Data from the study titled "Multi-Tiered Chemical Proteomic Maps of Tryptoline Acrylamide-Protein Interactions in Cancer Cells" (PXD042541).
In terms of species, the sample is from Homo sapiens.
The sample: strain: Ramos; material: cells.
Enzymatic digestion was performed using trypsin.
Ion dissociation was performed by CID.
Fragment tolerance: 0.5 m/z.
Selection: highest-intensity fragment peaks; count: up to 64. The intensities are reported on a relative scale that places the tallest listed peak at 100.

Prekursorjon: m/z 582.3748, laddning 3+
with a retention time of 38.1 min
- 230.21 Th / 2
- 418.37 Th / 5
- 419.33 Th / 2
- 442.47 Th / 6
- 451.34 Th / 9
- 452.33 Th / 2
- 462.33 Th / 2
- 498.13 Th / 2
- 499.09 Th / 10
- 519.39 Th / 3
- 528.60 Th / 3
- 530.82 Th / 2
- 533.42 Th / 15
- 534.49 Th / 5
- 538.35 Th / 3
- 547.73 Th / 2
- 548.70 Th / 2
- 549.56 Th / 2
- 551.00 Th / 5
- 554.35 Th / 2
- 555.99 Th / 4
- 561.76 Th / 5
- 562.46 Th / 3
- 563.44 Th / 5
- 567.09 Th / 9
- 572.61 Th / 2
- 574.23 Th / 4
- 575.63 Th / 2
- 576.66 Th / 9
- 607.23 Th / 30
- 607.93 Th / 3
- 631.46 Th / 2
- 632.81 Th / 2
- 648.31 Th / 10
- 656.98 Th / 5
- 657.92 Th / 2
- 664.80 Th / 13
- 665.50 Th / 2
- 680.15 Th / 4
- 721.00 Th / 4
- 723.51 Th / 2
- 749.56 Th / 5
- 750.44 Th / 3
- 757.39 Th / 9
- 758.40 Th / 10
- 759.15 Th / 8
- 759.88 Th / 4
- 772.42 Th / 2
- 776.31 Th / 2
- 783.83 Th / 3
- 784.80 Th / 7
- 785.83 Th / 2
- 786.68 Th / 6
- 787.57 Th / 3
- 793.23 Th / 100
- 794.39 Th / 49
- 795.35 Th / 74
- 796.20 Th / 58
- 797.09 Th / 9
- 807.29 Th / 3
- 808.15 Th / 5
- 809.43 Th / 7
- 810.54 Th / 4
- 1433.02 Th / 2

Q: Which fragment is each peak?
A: 451.34 is y1 | 442.47 is y2 2+ | 499.09 is y3 2+ | 563.44 is y4 2+ | 607.23 is y5 2+ | 664.80 is y6 2+ | 418.37 is b1 | 533.42 is b2 | 749.56 is b4 | 648.31 is b6 2+ | 576.66 is parent-H2O 3+ | 419.33 is b1 M+1 | 452.33 is y1 M+1 | 534.49 is b2 M+1 | 750.44 is b4 M+1

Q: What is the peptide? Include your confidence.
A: [TMTpro]-IDSEIK[TMTpro]K[TMTpro]
How sure: 95%